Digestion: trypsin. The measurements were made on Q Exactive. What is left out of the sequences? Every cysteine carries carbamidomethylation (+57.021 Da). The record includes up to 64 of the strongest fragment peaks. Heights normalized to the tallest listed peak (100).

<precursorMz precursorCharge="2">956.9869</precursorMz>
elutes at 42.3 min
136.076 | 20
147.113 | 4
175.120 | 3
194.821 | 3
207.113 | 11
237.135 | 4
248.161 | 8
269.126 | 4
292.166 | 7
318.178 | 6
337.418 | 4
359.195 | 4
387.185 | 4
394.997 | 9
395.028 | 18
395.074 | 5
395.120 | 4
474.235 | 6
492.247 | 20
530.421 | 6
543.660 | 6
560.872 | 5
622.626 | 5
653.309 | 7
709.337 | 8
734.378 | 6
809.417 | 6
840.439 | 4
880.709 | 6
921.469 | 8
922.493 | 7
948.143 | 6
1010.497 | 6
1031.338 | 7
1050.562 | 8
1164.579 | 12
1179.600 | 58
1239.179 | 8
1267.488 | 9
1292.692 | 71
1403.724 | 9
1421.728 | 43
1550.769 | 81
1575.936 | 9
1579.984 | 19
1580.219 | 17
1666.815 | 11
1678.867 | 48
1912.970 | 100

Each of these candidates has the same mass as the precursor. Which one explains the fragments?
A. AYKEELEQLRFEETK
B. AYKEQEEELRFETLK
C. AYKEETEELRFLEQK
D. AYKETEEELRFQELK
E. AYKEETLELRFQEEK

A.

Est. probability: 0.99
Peak assignments: y1 = 147.113 | y2 = 248.161 | y5 = 653.309 | y6 = 809.417 | y7 = 922.493 | y8 = 1050.562 | y9 = 1179.600 | y10 = 1292.692 | y11 = 1421.728 | y12 = 1550.769 | y13 = 1678.867 | y14^2 = 921.469 | b4 = 492.247 | b6 = 734.378 | y3-H2O = 359.195 | y11-H2O = 1403.724 | b4-H2O = 474.235 | a2 = 207.113 | prec = 1912.970 | YK internal = 292.166 | KEE internal = 387.185 | Imm-Y = 136.076